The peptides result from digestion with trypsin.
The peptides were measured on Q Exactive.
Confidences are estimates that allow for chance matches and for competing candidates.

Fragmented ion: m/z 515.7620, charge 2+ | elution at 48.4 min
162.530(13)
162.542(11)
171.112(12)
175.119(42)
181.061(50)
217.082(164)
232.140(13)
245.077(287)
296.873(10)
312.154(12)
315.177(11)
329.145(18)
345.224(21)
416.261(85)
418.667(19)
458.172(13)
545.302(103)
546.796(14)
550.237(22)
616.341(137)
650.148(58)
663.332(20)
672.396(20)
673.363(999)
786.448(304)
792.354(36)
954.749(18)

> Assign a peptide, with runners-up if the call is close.
DELQEQLR [confident]

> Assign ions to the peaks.
175.119 y1; 416.261 y3; 545.302 y4; 673.363 y5; 786.448 y6; 245.077 b2; 217.082 a2